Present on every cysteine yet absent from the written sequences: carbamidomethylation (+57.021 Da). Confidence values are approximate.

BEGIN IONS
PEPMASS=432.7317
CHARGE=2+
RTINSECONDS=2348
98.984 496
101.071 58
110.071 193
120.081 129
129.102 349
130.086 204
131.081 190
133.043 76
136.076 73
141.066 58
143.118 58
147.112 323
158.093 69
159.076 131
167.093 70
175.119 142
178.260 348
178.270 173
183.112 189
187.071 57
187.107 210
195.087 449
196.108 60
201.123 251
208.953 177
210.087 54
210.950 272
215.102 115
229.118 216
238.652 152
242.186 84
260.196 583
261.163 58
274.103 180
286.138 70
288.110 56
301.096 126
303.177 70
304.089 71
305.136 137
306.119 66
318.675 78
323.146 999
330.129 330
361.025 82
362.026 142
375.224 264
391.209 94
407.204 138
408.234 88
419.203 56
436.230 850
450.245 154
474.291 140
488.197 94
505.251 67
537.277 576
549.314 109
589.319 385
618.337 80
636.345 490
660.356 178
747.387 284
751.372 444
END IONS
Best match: LDVSFQR, 99%
Formula: C38H61N11O12; Theoretical neutral mass: 863.4501 Da; Mass error: -1.5 ppm; Matched intensity: 21%; Bonds covered: 6 of 6; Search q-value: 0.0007; From protein: Glycerophosphodiester phosphodiesterase domain containing 1 (GDPD1, A0A096P4W5); Observed mass: 863.449 Da
Annotation:
| m/z | ion |
|---|---|
| 175.119 | y1 +R |
| 303.177 | y2 +Q |
| 450.245 | y3 +F |
| 537.277 | y4 +S |
| 636.345 | y5 +V |
| 318.675 | y5++ |
| 751.372 | y6 +D |
| 229.118 | b2 +LD |
| 158.093 | y1-NH3 |
| 618.337 | y5-H2O |
| 201.123 | a2 |
| 101.071 | imm Q |
| 120.081 | imm F |
Likely interfering peptide: GHQLLSADVDIK, charge 3, m/z 432.57; its peaks: y1 147.112, b2 195.087, y2 260.196, b3 323.146, y3 375.224, b4 436.230, y4 474.291, b5 549.314, y5 589.319, y6 660.356, y7 747.387

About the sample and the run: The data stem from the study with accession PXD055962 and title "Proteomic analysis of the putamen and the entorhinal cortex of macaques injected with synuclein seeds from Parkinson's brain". Conditions of this sample: organism: Papio (baboon). Digest: trypsin. Fragmentation: HCD; instrument: Orbitrap Fusion Lumos.